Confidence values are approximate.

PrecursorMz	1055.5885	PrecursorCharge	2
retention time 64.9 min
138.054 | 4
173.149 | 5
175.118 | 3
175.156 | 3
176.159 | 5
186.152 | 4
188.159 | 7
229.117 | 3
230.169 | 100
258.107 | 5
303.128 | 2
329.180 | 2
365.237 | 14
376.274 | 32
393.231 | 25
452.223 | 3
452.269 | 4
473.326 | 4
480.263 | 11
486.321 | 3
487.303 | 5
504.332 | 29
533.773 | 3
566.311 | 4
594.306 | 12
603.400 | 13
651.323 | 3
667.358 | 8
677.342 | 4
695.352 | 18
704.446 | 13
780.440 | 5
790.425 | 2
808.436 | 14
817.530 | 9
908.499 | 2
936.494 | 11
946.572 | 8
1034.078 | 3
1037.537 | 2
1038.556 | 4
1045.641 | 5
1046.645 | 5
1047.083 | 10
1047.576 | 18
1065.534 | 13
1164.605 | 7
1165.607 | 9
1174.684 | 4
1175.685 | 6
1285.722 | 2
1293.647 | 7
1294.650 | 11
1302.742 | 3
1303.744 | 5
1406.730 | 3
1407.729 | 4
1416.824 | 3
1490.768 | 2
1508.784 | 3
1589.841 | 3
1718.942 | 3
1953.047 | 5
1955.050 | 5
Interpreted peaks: {"376.274": "y1", "504.332": "y2", "603.400": "y3", "704.446": "y4", "817.530": "y5", "946.572": "y6", "1045.641": "y7", "1174.684": "y8", "1302.742": "y9", "393.231": "b1", "480.263": "b2", "594.306": "b3", "695.352": "b4", "808.436": "b5", "936.494": "b6", "1065.534": "b7", "1164.605": "b8", "1293.647": "b9", "1406.730": "b10", "486.321": "y2-H2O", "487.303": "y2-NH3", "1285.722": "y9-NH3", "677.342": "b4-H2O", "790.425": "b5-H2O", "365.237": "a1", "452.269": "a2", "566.311": "a3", "667.358": "a4", "780.440": "a5", "908.499": "a6", "1037.537": "a7", "1047.083": "parent-NH3++", "229.117": "EV internal", "258.107": "QE internal", "303.128": "SNT internal", "329.180": "NTL internal", "230.169": "intact tag", "1046.645": "y7 M+1", "1047.576": "parent-NH3++ M+1", "1165.607": "b8 M+1", "1407.729": "b10 M+1"}
Assignment: [TMT6plex]-YSNTLQEVELTVQK[TMT6plex] - 99%
Modified residues: a TMT 6/10/11-plex tag on the N-terminus and a TMT 6/10/11-plex tag on K14
Precursor error: -4.7 ppm
Explained intensity: 82%
Bonds covered: 13 of 13
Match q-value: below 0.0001
Protein match: Granzyme B(G,H) (Gzmb, P04187)
Residues: 156-169
Protein's organism: Mus musculus
Neutral mass: 2109.162 Da
Stretches of unproven order: none

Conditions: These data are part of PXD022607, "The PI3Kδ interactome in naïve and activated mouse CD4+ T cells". The sample originates from Mus musculus. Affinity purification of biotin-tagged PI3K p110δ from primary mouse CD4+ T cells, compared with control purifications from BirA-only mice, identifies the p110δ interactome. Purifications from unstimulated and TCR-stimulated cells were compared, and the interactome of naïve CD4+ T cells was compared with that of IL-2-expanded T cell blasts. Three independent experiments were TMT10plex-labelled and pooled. Sample conditions: material: CD4+ T cell blasts; extract: streptavidin affinity purification; mixed: p110δ-AviTag vs control pull-down, unstimulated vs TCR-stimulated. The proteins were cleaved with trypsin. Tandem mass spectra were obtained on Q Exactive Plus by means of HCD fragmentation.